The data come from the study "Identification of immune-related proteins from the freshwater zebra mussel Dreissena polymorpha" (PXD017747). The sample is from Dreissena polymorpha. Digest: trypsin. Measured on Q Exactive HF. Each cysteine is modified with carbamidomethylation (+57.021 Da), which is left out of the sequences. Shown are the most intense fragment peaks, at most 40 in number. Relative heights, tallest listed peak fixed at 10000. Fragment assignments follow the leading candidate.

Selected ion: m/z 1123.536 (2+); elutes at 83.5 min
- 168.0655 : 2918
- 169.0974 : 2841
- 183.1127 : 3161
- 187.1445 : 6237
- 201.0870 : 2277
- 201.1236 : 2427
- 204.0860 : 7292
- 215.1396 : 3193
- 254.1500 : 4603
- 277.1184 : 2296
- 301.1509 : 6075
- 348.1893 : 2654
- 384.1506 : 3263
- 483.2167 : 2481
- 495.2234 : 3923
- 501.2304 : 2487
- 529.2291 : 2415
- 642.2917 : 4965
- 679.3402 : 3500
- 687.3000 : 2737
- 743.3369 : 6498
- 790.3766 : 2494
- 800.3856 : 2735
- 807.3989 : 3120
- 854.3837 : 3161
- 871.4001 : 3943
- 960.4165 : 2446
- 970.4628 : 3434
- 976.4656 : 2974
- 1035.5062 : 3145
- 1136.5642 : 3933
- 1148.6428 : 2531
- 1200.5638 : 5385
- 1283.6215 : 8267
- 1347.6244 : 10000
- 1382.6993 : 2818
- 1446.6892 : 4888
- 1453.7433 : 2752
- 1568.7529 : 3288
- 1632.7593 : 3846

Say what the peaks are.
348.1893 is y3 +NSK, 495.2234 is y4 +M(ox), 642.2917 is y5 +F, 743.3369 is y6 +T, 871.4001 is y7 +Q, 970.4628 is y8 +V, 1200.5638 is y10 +TE, 1347.6244 is y11 +F, 1446.6892 is y12 +V, 1632.7593 is y14 +DA, 201.1236 is b2 +IS, 800.3856 is b9, 679.3402 is y6-64, 807.3989 is y7-64, 854.3837 is y7-17, 1035.5062 is y9-64, 1136.5642 is y10-64, 1283.6215 is y11-64, 1382.6993 is y12-64, 1568.7529 is y14-64, 183.1127 is b2-18, 254.1500 is b3-18, 201.0870 is internal AE

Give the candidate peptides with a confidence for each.
  ISAEGGVDAVFTEVQTFM(ox)NSK [confident, 99%]

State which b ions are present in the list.
b2 and b9.

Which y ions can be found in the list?
y3, y4, y5, y6, y7, y8, y10, y11, y12 and y14.

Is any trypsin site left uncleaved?
No site was missed.

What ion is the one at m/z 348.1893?
m/z 348.1893 represents y3, namely the last 3 residues (NSK), charge 1+.